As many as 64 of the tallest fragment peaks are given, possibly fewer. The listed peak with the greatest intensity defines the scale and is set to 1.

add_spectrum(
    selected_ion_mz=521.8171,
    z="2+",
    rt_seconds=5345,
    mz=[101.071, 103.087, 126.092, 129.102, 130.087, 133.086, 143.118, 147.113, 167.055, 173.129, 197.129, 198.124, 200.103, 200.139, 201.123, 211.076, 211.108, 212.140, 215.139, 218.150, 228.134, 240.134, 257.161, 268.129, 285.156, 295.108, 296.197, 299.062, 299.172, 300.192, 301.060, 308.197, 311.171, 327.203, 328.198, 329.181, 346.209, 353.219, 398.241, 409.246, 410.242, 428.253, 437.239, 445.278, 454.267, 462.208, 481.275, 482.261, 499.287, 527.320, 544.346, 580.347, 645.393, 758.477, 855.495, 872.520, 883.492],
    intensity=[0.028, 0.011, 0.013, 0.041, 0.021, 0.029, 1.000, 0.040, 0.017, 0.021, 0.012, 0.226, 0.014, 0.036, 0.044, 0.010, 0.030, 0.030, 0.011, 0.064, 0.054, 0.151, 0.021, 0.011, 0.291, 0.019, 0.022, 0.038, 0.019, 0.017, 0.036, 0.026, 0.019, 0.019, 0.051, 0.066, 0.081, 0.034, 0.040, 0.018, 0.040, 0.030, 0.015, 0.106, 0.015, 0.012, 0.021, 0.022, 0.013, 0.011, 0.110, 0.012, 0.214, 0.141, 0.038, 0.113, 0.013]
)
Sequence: [+57.0215]-LNITVVQAK
Chance of being right: 85%
Modified residues: carbamidomethylation on the N-terminus; Theoretical neutral mass: 1041.6182 Da; Intensity explained: 77%; Backbone bonds with an ion: 8 of 8; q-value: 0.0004; Protein: Toll-interacting protein (TOLLIP, Q9H0E2); Measured neutral mass: 1041.620 Da
Peak annotations:
- 143.118: a1
- 285.156: b2
- 645.393: y6
- 758.477: y7
- 872.520: y8
- 544.346: y5
- 445.278: y4
- 346.209: y3
- 329.181: y3-NH3
- 218.150: y2
- 228.134: NI internal
- 328.198: y3-H2O
- 201.123: y2-NH3
- 129.102: y1-H2O
- 398.241: b3
- 147.113: y1
- 855.495: y8-NH3
- 200.139: y2-H2O
- 428.253: y4-NH3
- 101.071: imm. Q
- 482.261: b4-NH3
- 257.161: a2
- 481.275: b4-H2O
- 130.087: y1-NH3
- 327.203: VVQ internal
- 299.172: VQA internal
- 300.192: TVV internal
- 200.103: QA internal
- 499.287: b4
- 580.347: b5-H2O
- 197.129: IT-H2O internal
- 215.139: IT internal
- 527.320: y5-NH3
- 268.129: b2-NH3

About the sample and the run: The sample is from Homo sapiens. Tape-stripped stratum corneum; RapiGest extraction with sonication and heating, TCEP reduction, iodoacetamide alkylation, trypsin digestion, Oasis HLB desalting; label-free LC-MS/MS on Q Exactive. Conditions of this sample: material: skin stratum corneum (tape strip); clinical group: actinic keratosis lesion. Proteolysis was carried out with trypsin. Fragment spectra were generated by HCD and measured on Q Exactive.